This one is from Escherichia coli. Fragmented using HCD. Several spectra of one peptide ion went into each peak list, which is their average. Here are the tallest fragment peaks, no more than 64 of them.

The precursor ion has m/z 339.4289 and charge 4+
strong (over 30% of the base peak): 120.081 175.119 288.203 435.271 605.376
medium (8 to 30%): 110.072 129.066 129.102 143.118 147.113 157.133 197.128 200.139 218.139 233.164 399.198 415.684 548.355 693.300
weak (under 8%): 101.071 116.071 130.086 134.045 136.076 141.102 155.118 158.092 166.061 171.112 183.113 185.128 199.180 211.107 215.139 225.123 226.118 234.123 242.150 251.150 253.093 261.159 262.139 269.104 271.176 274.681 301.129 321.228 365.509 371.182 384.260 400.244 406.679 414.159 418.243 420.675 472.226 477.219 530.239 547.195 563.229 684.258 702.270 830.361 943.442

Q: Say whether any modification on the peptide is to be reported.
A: No, none.

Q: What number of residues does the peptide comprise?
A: 11 residues.

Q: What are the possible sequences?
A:
1. ALNIIHYMHDK [very high]

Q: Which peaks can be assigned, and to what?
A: 110.072 imm. H, 129.102 y1-H2O+, 130.086 y1-NH3+, 136.076 imm. Y, 147.113 y1+, 157.133 a2+, 185.128 b2+, 262.139 y2+, 271.176 a3+, 399.198 y3+, 406.679 y6-H2O++, 415.684 y6++, 472.226 y7++, 530.239 y4+, 547.195 internal YMHD, 693.300 y5+, 830.361 y6+, 943.442 y7+

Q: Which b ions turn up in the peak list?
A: b2.

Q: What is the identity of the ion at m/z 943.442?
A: The peak at m/z 943.442 is y7+: the last 7 residues (IHYMHDK), charge 1+.

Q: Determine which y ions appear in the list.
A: y1, y2, y3, y4, y5, y6 and y7.